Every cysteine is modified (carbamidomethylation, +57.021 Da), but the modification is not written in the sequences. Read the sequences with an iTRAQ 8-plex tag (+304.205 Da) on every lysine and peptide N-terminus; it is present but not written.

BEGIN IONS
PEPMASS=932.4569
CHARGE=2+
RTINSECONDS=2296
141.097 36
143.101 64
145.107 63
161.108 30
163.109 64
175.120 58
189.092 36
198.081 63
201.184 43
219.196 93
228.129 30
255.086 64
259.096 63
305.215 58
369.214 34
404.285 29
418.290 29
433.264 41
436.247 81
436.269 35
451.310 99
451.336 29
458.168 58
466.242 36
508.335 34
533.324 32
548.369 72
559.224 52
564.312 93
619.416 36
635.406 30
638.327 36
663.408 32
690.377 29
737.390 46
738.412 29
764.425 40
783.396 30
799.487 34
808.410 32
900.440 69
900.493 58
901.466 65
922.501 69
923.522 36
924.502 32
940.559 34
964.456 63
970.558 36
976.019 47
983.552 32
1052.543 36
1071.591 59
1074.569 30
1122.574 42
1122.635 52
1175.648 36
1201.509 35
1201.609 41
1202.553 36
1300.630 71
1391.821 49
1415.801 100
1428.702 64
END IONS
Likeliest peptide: MQVWDYTGLGYAR
Probability: 99%
Modified residues: only the fixed ones
Molecular formula: C78[13C]7H126N21[15N]O23S
Monoisotopic mass: 1862.9292 Da
Error: -16.1 ppm
Intensity explained: 24%
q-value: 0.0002
Residues the ladder does not order: W4-D5, T7-L9, G10-A12
Peak annotations: 564.312: b2; 436.247: b1; 1300.630: y11; 900.440: y8; 1428.702: y12; 964.456: b5; 175.120: y1; 305.215: cleaved tag; 737.390: y7; 1201.609: y10; 466.242: y4; 369.214: y7(2+); 635.406: a3

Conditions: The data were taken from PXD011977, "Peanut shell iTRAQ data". The sample was prepared from Arachis hypogaea. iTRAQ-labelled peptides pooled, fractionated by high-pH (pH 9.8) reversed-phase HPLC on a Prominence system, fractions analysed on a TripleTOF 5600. Sample conditions: run type: fraction series; material: shell; extract: high-pH reversed-phase peptide fraction; itraq channels: mixed treatment conditions. The digesting enzyme was trypsin. The peptides were measured on TripleTOF 5600.